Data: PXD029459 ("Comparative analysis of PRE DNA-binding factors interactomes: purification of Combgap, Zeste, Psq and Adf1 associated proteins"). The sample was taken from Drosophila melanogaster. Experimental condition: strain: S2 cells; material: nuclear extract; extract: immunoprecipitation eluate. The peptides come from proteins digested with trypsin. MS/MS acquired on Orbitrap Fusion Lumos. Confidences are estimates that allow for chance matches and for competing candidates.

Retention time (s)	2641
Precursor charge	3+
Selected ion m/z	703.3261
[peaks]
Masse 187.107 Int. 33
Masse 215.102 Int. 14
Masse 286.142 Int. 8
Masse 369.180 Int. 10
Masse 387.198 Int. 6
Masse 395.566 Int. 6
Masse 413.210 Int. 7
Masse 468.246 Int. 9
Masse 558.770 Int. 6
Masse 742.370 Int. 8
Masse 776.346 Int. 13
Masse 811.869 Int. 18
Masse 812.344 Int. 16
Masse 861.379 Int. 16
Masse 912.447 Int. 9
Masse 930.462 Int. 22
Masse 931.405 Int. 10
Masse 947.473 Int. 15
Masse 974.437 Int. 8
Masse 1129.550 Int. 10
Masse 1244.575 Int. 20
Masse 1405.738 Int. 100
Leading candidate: DVATVAFC(cam)DAQSTSEIHEK
Probability correct: 99%
Molecular formula: C88H138N24O34S
Explained intensity: 54%
Precursor neutral mass: 2106.956 Da
Annotated peaks: 187.107 -> a2+ | 930.462 -> y8+ | 1244.575 -> y11+ | 811.869 -> y14++ | 861.379 -> y15++ | 215.102 -> b2+ | 776.346 -> y13++ | 1129.550 -> y10+ | 369.180 -> b4-H2O+ | 468.246 -> b5-H2O+ | 912.447 -> y8-H2O+ | 742.370 -> y6+ | 286.142 -> b3+ | 413.210 -> y3+